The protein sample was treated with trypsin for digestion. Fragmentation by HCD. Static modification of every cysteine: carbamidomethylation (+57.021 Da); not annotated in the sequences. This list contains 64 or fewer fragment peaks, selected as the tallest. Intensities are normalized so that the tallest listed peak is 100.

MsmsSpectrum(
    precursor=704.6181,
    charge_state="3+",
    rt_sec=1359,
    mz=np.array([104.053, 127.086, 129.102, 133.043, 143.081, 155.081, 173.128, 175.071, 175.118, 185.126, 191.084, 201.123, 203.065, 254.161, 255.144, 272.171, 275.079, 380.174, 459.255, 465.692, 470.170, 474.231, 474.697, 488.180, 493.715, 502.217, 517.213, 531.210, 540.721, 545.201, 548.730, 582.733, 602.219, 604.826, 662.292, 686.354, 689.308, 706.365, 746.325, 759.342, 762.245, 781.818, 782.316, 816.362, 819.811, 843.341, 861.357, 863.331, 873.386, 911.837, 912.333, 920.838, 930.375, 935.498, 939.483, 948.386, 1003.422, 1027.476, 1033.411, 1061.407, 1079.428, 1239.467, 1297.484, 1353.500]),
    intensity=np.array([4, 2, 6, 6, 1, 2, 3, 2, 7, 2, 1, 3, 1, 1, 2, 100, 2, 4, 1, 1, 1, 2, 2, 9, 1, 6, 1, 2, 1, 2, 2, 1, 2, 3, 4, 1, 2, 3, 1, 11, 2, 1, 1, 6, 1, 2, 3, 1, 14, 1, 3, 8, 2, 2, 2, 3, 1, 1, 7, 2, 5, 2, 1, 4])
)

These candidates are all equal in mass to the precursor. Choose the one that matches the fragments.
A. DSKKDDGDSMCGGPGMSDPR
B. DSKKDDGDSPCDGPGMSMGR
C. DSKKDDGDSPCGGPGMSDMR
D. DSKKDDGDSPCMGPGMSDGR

A; DSKKDDGDSMCGGPGMSDPR.

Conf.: 99%
What each peak is: y1 = 175.12, y2 = 272.17, y4 = 474.23, y6 = 662.29, y7 = 759.34, y7^2 = 380.17, y8 = 816.36, y9 = 873.39, y10 = 1033.41, y10^2 = 517.21, y11^2 = 582.73, b2 = 203.07, b4 = 459.26, b6 = 689.31, b7 = 746.33, b8 = 861.36, b9 = 948.39, b9^2 = 474.70, b10 = 1079.43, b11 = 1239.47, b13 = 1353.50, b16^2 = 819.81, b17^2 = 863.33, b18^2 = 920.84, y2-H2O = 254.16, y2-NH3 = 255.14, b8-H2O = 843.34, b9-H2O = 930.38, b9-H2O^2 = 465.69, b10-H2O = 1061.41, b10-H2O^2 = 531.21, b18-H2O^2 = 911.84, b18-NH3^2 = 912.33, a2 = 175.07, int(GP-CO) = 127.09, int(GP) = 155.08, int(CGG) = 275.08, int(PGMSD) = 488.18, imm. M = 104.05, imm. C(cam) = 133.04